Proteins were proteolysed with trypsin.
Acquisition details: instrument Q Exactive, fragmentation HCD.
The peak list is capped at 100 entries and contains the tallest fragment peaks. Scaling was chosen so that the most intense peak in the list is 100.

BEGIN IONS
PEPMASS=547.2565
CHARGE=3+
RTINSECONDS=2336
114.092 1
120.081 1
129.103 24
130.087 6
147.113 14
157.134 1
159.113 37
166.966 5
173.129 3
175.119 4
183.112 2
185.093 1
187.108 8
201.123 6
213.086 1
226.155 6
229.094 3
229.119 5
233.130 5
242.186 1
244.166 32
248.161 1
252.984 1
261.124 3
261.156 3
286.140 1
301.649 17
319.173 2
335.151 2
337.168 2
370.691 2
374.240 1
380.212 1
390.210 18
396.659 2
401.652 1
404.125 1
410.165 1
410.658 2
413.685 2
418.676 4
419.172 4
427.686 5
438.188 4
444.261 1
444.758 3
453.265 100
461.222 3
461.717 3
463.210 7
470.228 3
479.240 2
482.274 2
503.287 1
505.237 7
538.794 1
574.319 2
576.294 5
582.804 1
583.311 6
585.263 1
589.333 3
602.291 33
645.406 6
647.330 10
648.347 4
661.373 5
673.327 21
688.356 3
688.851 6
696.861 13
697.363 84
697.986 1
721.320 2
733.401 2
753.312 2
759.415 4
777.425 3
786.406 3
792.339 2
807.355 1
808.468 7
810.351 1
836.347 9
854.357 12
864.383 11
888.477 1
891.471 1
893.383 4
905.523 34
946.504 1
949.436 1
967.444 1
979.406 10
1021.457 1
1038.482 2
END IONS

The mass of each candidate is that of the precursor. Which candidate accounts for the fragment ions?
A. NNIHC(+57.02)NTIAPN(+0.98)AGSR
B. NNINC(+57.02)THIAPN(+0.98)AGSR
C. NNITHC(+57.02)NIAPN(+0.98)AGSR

A
How many b and y ions does each candidate match? 16 for A, 14 for B and 14 for C.

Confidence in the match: very strong, 99%
Interpreted peaks:
175.119,y1
229.094,b2
301.649,y6²⁺
319.173,y3
337.168,y7²⁺
390.210,y4
418.676,b7-H2O²⁺
419.172,b7-NH3²⁺
427.686,b7²⁺
461.222,b4-H2O
479.240,b4
505.237,y5
585.263,y6-NH3
602.291,y6
673.327,y7
753.312,b6
786.406,y8
836.347,b7-H2O
854.357,b7
949.436,b8-H2O
967.444,b8
1021.457,b9-NH3
1038.482,b9